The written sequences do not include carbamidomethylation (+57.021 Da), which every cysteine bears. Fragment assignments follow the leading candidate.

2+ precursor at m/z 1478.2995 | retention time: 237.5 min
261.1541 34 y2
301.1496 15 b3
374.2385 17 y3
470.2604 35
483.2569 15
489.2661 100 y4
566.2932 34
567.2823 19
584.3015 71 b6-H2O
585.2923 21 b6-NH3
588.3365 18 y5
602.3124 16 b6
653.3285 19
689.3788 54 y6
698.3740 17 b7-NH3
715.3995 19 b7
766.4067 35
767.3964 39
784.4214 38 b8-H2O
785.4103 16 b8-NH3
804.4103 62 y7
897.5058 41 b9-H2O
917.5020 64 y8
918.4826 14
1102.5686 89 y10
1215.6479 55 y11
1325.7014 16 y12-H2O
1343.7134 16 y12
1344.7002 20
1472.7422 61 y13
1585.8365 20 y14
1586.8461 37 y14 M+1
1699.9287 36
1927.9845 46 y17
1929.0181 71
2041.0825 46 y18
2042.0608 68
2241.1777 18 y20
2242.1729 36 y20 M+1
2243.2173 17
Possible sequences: {"NSVTSLLSIINDLLEQLGQLDTVDLNK": "very strong, 99%"}
Modifications: none
Calculated monoisotopic mass: 2954.5812 Da
Mass error: +1.1 ppm
Cleavages seen: 17 of 26
Organism: Homo sapiens

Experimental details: The sample analysed here came from Homo sapiens. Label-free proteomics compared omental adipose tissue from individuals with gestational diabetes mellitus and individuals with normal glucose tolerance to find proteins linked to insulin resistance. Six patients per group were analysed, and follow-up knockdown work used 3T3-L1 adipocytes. Conditions of this sample: material: omental adipose tissue; method: label-free, Q Exactive. Protein cleavage by trypsin. Fragmentation type: HCD.